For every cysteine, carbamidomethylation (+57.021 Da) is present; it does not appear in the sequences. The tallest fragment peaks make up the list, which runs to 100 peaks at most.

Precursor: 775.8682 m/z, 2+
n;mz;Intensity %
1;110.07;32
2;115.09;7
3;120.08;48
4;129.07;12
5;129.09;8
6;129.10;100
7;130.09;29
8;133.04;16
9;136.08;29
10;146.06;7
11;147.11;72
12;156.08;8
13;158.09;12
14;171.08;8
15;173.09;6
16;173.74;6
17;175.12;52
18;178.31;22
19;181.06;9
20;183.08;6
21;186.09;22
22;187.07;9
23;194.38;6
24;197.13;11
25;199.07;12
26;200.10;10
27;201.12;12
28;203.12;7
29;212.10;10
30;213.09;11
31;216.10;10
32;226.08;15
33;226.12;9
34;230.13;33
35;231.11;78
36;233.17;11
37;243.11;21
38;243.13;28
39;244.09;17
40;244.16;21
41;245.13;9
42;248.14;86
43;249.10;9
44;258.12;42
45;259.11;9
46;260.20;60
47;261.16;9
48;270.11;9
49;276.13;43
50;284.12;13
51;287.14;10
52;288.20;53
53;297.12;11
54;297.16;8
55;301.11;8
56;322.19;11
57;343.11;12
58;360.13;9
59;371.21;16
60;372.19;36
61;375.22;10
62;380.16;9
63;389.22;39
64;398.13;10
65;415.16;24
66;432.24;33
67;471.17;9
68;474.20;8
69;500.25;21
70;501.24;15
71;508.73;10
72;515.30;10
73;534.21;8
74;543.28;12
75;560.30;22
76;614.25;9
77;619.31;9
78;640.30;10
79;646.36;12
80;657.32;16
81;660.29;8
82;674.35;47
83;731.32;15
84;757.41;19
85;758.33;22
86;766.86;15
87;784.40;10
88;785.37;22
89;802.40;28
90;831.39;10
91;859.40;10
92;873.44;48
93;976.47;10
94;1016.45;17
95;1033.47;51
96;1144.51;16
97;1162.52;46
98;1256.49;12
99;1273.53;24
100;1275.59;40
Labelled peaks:
147.11 → y1 +K
260.20 → y2 +I
432.24 → y4 +GD
560.30 → y5 +Q
674.35 → y6 +N
802.40 → y7 +Q
873.44 → y8 +A
1033.47 → y9 +C
1162.52 → y10 +E
1275.59 → y11 +L
276.13 → b2 +QF
389.22 → b3 +L
129.10 → y1-H2O
130.09 → y1-NH3
657.32 → y6-NH3
784.40 → y7-H2O
785.37 → y7-NH3
1016.45 → y9-NH3
508.73 → y9-NH3++
1144.51 → y10-H2O
258.12 → b2-H2O
259.11 → b2-NH3
371.21 → b3-H2O
372.19 → b3-NH3
500.25 → b4-H2O
501.24 → b4-NH3
660.29 → b5-H2O
731.32 → b6-H2O
1273.53 → b11-H2O
248.14 → a2
766.86 → precursor-H2O++
200.10 → internal-AQ
233.17 → internal-FL-CO
243.11 → internal-QN
243.13 → internal-LE
261.16 → internal-FL
301.11 → internal-QGD
360.13 → internal-CAQ
415.16 → internal-NQGD
120.08 → F immonium
133.04 → C(cam) immonium
Ranked matches: {"QFLECAQNQGDIK": "99%"}
Modifications: only the fixed ones | Elemental formula: C65H103N19O23S | Explained intensity: 59% | Backbone bonds with an ion: 10 of 12 | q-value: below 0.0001 | Precursor neutral mass: 1549.722 Da

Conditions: Sample origin: Homo sapiens. Sample details: strain: HEK293T; material: cells; genotype: control vector; treatment: control (empty vector); extract: anti-Flag immunoprecipitation. Proteins were proteolysed with trypsin. The mass spectrometer used was Orbitrap Fusion Lumos, with HCD as the fragmentation method.